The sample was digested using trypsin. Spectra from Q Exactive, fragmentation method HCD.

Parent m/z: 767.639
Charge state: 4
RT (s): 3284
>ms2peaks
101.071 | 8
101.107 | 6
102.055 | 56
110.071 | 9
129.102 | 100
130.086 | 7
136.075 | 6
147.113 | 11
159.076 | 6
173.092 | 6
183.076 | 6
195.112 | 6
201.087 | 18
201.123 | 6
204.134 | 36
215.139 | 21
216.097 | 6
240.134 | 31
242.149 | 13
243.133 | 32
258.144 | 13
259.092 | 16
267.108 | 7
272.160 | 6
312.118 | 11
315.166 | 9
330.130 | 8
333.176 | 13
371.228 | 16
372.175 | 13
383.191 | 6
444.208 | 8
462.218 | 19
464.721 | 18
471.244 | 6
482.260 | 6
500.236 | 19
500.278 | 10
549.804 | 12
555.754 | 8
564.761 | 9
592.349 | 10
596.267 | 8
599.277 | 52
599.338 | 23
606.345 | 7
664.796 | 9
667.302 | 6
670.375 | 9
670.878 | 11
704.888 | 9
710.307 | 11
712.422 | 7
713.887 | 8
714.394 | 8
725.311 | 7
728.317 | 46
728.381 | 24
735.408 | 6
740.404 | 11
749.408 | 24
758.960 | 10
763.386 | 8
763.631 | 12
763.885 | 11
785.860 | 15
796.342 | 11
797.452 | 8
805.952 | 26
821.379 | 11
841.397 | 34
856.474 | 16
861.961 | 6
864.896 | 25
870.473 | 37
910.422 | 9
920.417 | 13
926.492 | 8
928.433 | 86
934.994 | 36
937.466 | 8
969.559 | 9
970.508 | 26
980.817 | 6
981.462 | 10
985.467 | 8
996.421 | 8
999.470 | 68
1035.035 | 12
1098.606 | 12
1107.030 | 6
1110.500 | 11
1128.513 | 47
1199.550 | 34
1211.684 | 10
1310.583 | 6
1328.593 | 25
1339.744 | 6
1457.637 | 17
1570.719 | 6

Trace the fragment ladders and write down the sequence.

The precursor is at m/z 767.639, its charge is 4+, and its neutral mass is 3066.527 Da.

y ladder, starting at 19.018 for water plus a proton, read from the C-terminus:
y1 147.113: +128.095 = K
y2 204.134: +57.021 = G
y3 333.176: +129.042 = E
y4 462.218: +129.042 = E
y5 599.277: +137.059 = H
y6 728.317: +129.040 = E
y7 841.397: +113.080 = L/I
y8 928.433: +87.036 = S
y9 999.470: +71.037 = A
y10 1128.513: +129.043 = E
y11 1199.550: +71.037 = A
y12 1328.593: +129.043 = E
y13 1457.637: +129.044 = E
y14 1570.719: +113.082 = L/I
Difference between MH+ and the last y ion: 1496.82 = a gap that this step does not resolve

b series, N-terminal residue first, counted from a proton (1.007):
b2 258.144: +257.137 = possibly E + K, or R + T
b3 371.228: +113.084 = L/I
b5 599.338: +228.110 = possibly D + L/I, or E + V, or M + P
b6 728.381: +129.043 = E
b7 856.474: +128.093 = K
b8 969.559: +113.085 = L/I
b9 1098.606: +129.047 = E
b10 1211.684: +113.078 = L/I
b11 1339.744: +128.060 = Q

b 1339.744 plus y 1570.719 differs from the neutral mass plus two protons by 158.08 = possibly A + S, or G + T

So far the sequence reads (257.137 Da)L(228.110 Da)EKLELQ(158.08 Da)LEEAEASLEHEEGK, with masses in place of the unread parts. Leu and Ile weigh the same, so both are written L.

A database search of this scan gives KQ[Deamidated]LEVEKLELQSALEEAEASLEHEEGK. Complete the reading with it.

KQ[Deamidated] weighs 257.138, for the gap of 257.137.
EV weighs 228.111, for the gap of 228.110.
SA weighs 158.069, for the gap of 158.08.
The whole peptide comes to 3066.524 Da, against 3066.527 measured.

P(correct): 99%
Interpreted peaks:
mz,ion
147.11,y1
204.13,y2
333.18,y3
462.22,y4
599.28,y5
728.32,y6
841.40,y7
928.43,y8
464.72,y8²⁺
999.47,y9
500.24,y9²⁺
1128.51,y10
564.76,y10²⁺
1199.55,y11
1328.59,y12
664.80,y12²⁺
1457.64,y13
1570.72,y14
785.86,y14²⁺
821.38,y15²⁺
864.90,y16²⁺
985.47,y18²⁺
937.47,y25³⁺
258.14,b2
371.23,b3
599.34,b5
728.38,b6
856.47,b7
969.56,b8
1098.61,b9
549.80,b9²⁺
1211.68,b10
606.35,b10²⁺
1339.74,b11
670.38,b11²⁺
713.89,b12²⁺
749.41,b13²⁺
805.95,b14²⁺
870.47,b15²⁺
934.99,b16²⁺
970.51,b17²⁺
1035.04,b18²⁺
129.10,y1-H2O
130.09,y1-NH3
315.17,y3-H2O
444.21,y4-H2O
710.31,y6-H2O
910.42,y8-H2O
981.46,y9-H2O
1110.50,y10-H2O
555.75,y10-H2O²⁺
1310.58,y12-H2O
920.42,y17-NH3²⁺
240.13,b2-H2O
482.26,b4-H2O
704.89,b12-H2O²⁺
740.40,b13-H2O²⁺
861.96,b15-NH3²⁺
101.11,a1
763.39,p-NH3⁴⁺
159.08,int(SA)
173.09,int(EA-CO)
183.08,int(EA-H2O)
201.09,int(EA)
201.12,int(SL)
215.14,int(Q[Deamidated]L-CO)
216.10,int(QS)
242.15,int(LQ)
243.13,int(Q[Deamidated]L)
259.09,int(EE)
267.11,int(EH)
272.16,int(SAL)
312.12,int(EEA-H2O)
330.13,int(EEA)
372.18,int(Q[Deamidated]LE)
471.24,int(Q[Deamidated]LEV)
101.07,immonium Q
102.06,immonium E
110.07,immonium H
670.88,b11²⁺+i
714.39,b12²⁺+i
763.63,p-NH3⁴⁺+i
763.89,p-NH3⁴⁺+2i